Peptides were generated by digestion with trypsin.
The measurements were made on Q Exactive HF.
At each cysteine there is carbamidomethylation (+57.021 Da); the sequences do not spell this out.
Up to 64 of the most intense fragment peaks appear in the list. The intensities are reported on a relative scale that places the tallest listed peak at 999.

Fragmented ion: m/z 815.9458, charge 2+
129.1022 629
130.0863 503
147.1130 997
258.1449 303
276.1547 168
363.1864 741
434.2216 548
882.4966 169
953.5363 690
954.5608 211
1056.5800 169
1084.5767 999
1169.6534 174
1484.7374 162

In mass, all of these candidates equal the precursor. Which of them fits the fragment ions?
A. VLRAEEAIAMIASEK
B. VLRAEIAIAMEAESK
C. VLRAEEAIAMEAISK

Final answer: A, VLRAEEAIAMIASEK. Matches (b and y ions) = 7 for A, 3 for B and 4 for C.

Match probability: 99%
Annotated peaks:
y1-H2O	129.1022
y1-NH3	130.0863
y1	147.1130
y2-H2O	258.1449
y2	276.1547
y3	363.1864
y4	434.2216
b8	882.4966
b9	953.5363
a10	1056.5800
b10	1084.5767